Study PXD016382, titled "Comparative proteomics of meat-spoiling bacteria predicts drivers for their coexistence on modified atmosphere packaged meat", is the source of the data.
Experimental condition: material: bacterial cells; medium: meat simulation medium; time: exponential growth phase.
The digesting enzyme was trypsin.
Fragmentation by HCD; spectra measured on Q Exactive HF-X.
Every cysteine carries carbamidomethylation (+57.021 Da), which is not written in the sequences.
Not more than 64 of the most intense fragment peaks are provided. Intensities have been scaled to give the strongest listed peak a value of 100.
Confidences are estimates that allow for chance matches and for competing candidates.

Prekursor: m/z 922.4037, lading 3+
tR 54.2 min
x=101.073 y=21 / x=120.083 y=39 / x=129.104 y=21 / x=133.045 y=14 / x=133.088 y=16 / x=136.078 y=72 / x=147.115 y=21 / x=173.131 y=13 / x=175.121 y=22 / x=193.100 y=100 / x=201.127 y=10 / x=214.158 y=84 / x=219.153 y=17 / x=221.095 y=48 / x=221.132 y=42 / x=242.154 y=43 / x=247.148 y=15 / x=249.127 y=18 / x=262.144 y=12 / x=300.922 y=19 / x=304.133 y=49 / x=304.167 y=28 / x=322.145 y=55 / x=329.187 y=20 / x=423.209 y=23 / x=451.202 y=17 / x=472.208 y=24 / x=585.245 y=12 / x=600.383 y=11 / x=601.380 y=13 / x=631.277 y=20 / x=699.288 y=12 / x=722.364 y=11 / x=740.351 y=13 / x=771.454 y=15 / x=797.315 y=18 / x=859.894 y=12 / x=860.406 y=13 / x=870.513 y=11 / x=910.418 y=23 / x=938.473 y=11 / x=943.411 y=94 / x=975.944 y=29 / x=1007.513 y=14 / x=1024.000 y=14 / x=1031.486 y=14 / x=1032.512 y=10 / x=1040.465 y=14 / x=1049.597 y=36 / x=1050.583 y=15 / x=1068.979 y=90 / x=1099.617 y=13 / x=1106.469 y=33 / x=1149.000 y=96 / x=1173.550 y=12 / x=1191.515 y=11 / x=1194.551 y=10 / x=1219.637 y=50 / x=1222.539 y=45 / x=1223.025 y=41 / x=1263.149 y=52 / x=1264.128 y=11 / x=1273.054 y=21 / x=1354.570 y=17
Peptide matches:
#1 GYTFCGEMTRPEMVYPFNCYDK [very high, 99%]
Mods: only the fixed ones
Molecular formula: C122H173N29O37S4
Precursor mass error: +16.7 ppm
Bond coverage: 14 of 21
From protein: GNAT family N-acetyltransferase (BTBSAS_10190, A0A1D2K000)
Residues the ladder does not order: G1-Y2, R10-V14, P16-F17, C19-Y20
What each peak is: a2+ (193.100) | y18++ (1149.000) | y7+ (943.411) | y17++ (1068.979) | imm Y (136.078) | b3+ (322.145) | b3-H2O+ (304.133) | b2+ (221.095) | y19++ (1222.539) | internal TF-CO (221.132) | imm F (120.083) | y8+ (1106.469) | y15++ (975.944) | y7++ (472.208) | y14++ (910.418) | y1+ (147.115) | y20++ (1273.054) | y1-H2O+ (129.104) | internal TF (249.127) | b4-H2O+ (451.202) | y16++ (1040.465) | imm C(cam) (133.045) | y4+ (585.245) | y13++ (859.894) | y2+ (262.144) | y5+ (699.288)